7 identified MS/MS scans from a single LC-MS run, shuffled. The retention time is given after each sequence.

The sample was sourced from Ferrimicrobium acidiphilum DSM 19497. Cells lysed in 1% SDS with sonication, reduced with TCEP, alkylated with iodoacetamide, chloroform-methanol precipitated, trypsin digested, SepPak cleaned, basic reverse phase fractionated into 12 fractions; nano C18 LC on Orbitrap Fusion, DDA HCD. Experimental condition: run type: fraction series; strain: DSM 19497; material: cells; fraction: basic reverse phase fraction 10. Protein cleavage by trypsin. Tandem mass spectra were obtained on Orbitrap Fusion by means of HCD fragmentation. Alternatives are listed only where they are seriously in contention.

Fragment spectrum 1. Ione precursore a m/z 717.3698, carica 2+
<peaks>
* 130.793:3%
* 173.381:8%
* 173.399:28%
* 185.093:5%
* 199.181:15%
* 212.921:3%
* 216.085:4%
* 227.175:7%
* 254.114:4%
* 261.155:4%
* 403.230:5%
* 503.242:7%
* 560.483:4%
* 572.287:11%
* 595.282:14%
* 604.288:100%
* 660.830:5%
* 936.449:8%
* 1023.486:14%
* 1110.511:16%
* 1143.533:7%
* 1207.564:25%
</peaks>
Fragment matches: y2+ (261.155), y4+ (403.230), y9+ (936.449), y10+ (1023.486), y11+ (1110.511), y12+ (1207.564), y12++ (604.288), y13++ (660.830), b2+ (227.175), y10-H2O++ (503.242), y12-CH4SO++ (572.287), y12-H2O++ (595.282), a2+ (199.181), PS internal (185.093)
Top candidate: LLPSSGTM(ox)EVAANK
Estimated confidence: near certain, 99%
Eluted at 22.0 min

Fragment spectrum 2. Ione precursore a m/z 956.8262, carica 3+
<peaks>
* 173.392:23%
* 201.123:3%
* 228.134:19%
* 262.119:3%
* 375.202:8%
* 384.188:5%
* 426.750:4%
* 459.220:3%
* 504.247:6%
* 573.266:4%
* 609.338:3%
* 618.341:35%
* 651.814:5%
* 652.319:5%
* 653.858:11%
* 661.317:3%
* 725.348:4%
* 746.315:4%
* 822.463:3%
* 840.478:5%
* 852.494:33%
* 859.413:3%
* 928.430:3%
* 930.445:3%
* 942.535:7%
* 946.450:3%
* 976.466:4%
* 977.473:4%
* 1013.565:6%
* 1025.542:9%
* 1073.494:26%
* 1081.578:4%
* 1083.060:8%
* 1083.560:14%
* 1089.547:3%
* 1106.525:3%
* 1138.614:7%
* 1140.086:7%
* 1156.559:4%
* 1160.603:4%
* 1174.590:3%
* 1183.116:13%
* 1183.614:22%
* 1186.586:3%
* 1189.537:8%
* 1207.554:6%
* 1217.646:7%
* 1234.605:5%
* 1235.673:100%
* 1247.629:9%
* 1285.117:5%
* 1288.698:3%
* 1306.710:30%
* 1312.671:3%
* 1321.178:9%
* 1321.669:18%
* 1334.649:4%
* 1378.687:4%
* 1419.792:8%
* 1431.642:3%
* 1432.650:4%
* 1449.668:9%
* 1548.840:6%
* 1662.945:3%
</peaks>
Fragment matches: y8+ (852.494), y8++ (426.750), y11+ (1138.614), y12+ (1235.673), y12++ (618.341), y13+ (1306.710), y13++ (653.858), y14+ (1419.792), y15+ (1548.840), y20++ (1025.542), y21++ (1083.060), y23++ (1183.116), y24++ (1247.629), y25++ (1321.178), b2+ (228.134), b3+ (375.202), b4+ (504.247), b11+ (1207.554), b13+ (1449.668), y12-H2O++ (609.338), y13-H2O+ (1288.698), y16-H2O++ (822.463), y23-NH3++ (1174.590), y25-NH3++ (1312.671), b5-H2O+ (573.266), b11-H2O+ (1189.537), b13-NH3+ (1432.650), SL internal (201.123), NF internal (262.119), PGTQ internal (384.188), y21++ M+1 (1083.560), y23++ M+1 (1183.614), y25++ M+1 (1321.669)
Top candidate: INFESLDGTETIEIAPGTQPGSTLHIK
Estimated confidence: near certain, 99%
Eluted at 36.8 min

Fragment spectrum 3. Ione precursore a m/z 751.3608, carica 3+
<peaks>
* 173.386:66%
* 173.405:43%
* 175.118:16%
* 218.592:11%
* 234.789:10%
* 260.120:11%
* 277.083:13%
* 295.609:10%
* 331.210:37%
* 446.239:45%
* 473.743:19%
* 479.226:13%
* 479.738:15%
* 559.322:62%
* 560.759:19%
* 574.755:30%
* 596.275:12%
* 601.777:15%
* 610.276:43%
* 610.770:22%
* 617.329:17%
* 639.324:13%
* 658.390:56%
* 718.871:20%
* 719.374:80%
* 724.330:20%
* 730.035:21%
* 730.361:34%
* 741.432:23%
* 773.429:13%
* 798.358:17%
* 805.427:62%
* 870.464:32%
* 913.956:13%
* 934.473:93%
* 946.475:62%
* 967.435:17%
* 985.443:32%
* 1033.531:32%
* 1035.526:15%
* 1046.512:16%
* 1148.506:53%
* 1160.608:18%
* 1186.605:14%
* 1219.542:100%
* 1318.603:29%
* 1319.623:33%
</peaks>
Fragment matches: y1+ (175.118), y3+ (331.210), y4+ (446.239), y5+ (559.322), y6+ (658.390), y7+ (805.427), y8+ (934.473), y9+ (1033.531), b10+ (985.443), b11+ (1148.506), b11++ (574.755), b12+ (1219.542), b12++ (610.276), b13+ (1318.603), b14++ (724.330), y7-CH4SO+ (741.432), b10-H2O+ (967.435)
Top candidate: FGEGPHSSSVYAVEM(ox)VIDGVR
Estimated confidence: near certain, 99%
Eluted at 35.7 min

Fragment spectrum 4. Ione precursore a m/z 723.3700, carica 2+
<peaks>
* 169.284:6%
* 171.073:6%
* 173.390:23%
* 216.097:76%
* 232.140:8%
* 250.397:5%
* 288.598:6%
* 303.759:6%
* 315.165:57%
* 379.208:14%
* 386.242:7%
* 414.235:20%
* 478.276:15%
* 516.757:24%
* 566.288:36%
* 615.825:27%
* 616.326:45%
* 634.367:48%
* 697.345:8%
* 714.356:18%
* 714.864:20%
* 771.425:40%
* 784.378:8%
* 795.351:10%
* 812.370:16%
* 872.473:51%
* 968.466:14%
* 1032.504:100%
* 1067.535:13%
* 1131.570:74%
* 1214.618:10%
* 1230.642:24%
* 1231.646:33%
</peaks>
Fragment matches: y2+ (232.140), y3+ (379.208), y4+ (478.276), y6+ (634.367), y7+ (771.425), y8+ (872.473), y9+ (1032.504), y9++ (516.757), y10+ (1131.570), y10++ (566.288), y11+ (1230.642), y11++ (615.825), b2+ (216.097), b3+ (315.165), b4+ (414.235), b7+ (812.370), b9+ (968.466), b10+ (1067.535), b7-NH3+ (795.351), a4+ (386.242), a7+ (784.378), y11+ M+1 (1231.646)
Top candidate: SQVVC(cam)THGVVFGR
Estimated confidence: near certain, 99%
Eluted at 24.3 min

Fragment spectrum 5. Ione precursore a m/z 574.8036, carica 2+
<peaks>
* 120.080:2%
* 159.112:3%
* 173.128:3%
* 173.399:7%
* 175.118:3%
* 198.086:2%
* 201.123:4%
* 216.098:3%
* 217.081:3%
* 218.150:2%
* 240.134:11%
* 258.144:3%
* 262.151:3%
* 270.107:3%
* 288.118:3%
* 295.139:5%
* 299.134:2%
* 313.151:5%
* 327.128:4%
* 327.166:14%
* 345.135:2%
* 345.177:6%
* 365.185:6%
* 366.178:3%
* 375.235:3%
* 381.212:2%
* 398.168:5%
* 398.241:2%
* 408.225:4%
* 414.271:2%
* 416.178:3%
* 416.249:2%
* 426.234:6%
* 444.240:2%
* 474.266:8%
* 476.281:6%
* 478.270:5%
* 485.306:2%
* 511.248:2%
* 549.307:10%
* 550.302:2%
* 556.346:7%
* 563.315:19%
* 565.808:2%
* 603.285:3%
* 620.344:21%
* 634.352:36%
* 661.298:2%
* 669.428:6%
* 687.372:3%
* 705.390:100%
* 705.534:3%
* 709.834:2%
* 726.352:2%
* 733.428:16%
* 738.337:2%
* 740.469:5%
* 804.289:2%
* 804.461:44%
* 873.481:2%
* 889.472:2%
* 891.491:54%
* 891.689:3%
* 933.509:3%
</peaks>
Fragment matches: y2+ (218.150), y3+ (365.185), y4+ (478.270), y5+ (549.307), y6+ (620.344), y7+ (733.428), y8+ (804.461), y9+ (933.509), b3+ (216.098), b5+ (416.178), y2-NH3+ (201.123), y4-CH4SO+ (414.271), y5-CH4SO+ (485.306), y6-CH4SO+ (556.346), y7-CH4SO+ (669.428), y8-CH4SO+ (740.469), b3-H2O+ (198.086), b4-H2O+ (327.128), b5-H2O+ (398.168), b6-H2O+ (511.248), SEA-H2O internal (270.107), SEA internal (288.118)
Top candidate: AGSEALAAIM(ox)AK
Estimated confidence: near certain, 99%
Apparently also in the isolation window: GSISVAASTLSR/2 at m/z 574.82, with y1+ (175.118), b3+ (258.144), y2+ (262.151), b4+ (345.177), y3+ (375.235), y4+ (476.281), y5+ (563.315), y6+ (634.352), y7+ (705.390), y9+ (891.491)
Eluted at 25.2 min

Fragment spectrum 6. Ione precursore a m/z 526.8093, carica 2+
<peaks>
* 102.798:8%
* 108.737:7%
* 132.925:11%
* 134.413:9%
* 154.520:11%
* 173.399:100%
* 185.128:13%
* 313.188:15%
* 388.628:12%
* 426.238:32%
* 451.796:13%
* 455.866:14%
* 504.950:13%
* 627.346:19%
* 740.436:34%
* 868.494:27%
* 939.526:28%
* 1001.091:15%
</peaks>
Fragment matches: y5+ (627.346), y6+ (740.436), y7+ (868.494), y8+ (939.526), b2+ (185.128), b3+ (313.188), y7-NH3++ (426.238)
Top candidate: IAQLTEHLK
Estimated confidence: near certain, 99%
Eluted at 20.9 min

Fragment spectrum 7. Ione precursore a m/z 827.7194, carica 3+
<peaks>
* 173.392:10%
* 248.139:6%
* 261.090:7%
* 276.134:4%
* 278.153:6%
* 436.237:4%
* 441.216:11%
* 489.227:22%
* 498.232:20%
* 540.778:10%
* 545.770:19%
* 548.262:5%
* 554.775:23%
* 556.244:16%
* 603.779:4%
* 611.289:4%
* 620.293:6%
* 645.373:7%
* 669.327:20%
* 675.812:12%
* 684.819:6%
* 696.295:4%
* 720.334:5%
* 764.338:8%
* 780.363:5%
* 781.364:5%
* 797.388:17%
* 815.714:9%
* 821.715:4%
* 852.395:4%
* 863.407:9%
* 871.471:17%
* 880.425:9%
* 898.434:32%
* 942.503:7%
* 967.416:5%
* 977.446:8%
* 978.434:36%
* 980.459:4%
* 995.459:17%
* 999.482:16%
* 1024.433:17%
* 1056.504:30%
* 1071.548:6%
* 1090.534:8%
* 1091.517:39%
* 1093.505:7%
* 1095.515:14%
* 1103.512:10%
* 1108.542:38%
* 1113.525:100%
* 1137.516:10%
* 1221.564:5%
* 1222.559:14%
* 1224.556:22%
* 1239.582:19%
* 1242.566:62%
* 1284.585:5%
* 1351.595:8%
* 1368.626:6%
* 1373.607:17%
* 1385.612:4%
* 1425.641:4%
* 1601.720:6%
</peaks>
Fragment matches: y2+ (278.153), y3+ (441.216), y4+ (556.244), y5+ (669.327), y6+ (797.388), y7+ (898.434), y8+ (999.482), y9+ (1056.504), y10+ (1113.525), y11+ (1242.566), y12+ (1373.607), y14+ (1601.720), y20++ (1103.512), b2+ (276.134), b7+ (781.364), b8+ (880.425), b9+ (995.459), b9++ (498.232), b10+ (1108.542), b10++ (554.775), b11+ (1239.582), b11++ (620.293), b12+ (1368.626), b12++ (684.819), b13+ (1425.641), y6-NH3+ (780.363), y10-H2O+ (1095.515), y10-H2O++ (548.262), y11-H2O+ (1224.556), b7-NH3+ (764.338), b8-NH3+ (863.407), b9-H2O+ (977.446), b9-NH3+ (978.434), b9-H2O++ (489.227), b10-H2O+ (1090.534), b10-NH3+ (1091.517), b10-H2O++ (545.770), b11-H2O+ (1221.564), b11-NH3+ (1222.559), b11-H2O++ (611.289), b12-NH3+ (1351.595), b12-H2O++ (675.812), b20-H2O++ (1093.505), a2+ (248.139), parent-H2O+++ (821.715), ME internal (261.090)
Top candidate: QFGPDHVVDLMEGGTTQLDYMK
Estimated confidence: near certain, 99%
Eluted at 38.1 min